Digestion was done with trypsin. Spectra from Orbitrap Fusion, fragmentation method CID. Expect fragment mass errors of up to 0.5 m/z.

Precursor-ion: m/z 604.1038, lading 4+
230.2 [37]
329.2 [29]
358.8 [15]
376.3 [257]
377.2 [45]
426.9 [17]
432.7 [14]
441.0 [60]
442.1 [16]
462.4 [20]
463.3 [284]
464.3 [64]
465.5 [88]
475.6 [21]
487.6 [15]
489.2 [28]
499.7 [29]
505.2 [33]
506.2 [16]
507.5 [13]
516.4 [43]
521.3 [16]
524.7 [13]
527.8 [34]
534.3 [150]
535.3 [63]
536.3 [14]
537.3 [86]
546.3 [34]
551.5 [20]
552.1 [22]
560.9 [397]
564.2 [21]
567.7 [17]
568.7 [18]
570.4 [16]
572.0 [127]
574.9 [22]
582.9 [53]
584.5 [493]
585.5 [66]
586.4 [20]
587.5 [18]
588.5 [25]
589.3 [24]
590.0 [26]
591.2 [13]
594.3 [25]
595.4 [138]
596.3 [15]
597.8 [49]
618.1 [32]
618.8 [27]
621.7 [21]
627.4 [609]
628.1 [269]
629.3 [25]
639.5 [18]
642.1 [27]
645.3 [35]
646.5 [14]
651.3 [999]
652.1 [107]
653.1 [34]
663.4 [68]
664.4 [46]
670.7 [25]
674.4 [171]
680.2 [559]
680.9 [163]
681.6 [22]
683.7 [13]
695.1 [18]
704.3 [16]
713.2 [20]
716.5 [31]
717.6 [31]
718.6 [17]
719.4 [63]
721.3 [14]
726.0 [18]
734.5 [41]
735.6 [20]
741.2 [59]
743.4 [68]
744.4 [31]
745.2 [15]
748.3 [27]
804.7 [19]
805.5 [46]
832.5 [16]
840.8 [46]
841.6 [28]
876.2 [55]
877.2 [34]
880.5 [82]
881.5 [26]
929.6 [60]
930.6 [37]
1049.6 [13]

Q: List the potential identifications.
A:
1. [TMT6plex]-K[TMT6plex]ELEVHTEALAAEASK[TMT6plex] - 0.99

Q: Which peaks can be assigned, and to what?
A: 376.3 -> y1 | 463.3 -> y2 | 534.3 -> y3 | 663.4 -> y4 | 734.5 -> y5 | 805.5 -> y6 | 537.3 -> b10+++ | 560.9 -> b11+++ | 876.2 -> b12++ | 584.5 -> b12+++ | 627.4 -> b13+++ | 651.3 -> b14+++ | 680.2 -> b15+++ | 377.2 -> y1 M+1 | 464.3 -> y2 M+1 | 535.3 -> y3 M+1 | 735.6 -> y5 M+1

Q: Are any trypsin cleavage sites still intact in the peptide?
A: 1: after K1.

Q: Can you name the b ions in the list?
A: b10, b11, b12, b13, b14 and b15.